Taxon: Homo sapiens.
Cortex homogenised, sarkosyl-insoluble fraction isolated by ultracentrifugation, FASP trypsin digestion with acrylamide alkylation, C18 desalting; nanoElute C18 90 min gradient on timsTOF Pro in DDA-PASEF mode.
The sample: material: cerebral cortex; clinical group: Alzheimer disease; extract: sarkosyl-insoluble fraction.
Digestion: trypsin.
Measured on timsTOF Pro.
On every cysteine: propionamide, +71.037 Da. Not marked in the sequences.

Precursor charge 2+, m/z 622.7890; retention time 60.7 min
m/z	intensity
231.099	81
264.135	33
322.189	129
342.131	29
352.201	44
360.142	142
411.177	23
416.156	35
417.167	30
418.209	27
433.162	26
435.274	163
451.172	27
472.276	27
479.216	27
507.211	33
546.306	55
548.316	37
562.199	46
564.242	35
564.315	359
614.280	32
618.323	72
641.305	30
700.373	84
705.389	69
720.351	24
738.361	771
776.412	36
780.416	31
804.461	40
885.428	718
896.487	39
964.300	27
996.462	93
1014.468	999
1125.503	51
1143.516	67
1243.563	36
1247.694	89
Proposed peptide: TEEFCEIFR - near certain, 99%
Modifications: only the fixed ones
Chemical formula: C55H81N13O18S
Monoisotopic mass: 1243.5543 Da
Backbone bonds with an ion: 7 of 8
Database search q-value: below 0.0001
From protein: CaM kinase-like vesicle-associated protein (CAMKV, Q8NCB2)
Protein positions: 32-40
Organism: Homo sapiens
Stretches of unproven order: F8-R9
Peak annotations:
231.099	81	b2
264.135	33	?
322.189	129	y2
342.131	29	b3-18
352.201	44	?
360.142	142	b3
411.177	23	?
416.156	35	?
417.167	30	?
418.209	27	?
433.162	26	?
435.274	163	y3
451.172	27	?
472.276	27	?
479.216	27	a4
507.211	33	b4
546.306	55	y4-18
548.316	37	?
562.199	46	?
564.242	35	?
564.315	359	y4
614.280	32	p-17^2
618.323	72	?
641.305	30	?
700.373	84	?
705.389	69	?
720.351	24	y5-18
738.361	771	y5
776.412	36	?
780.416	31	?
804.461	40	?
885.428	718	y6
896.487	39	?
964.300	27	?
996.462	93	y7-18
1014.468	999	y7
1125.503	51	y8-18
1143.516	67	y8
1243.563	36	?
1247.694	89	?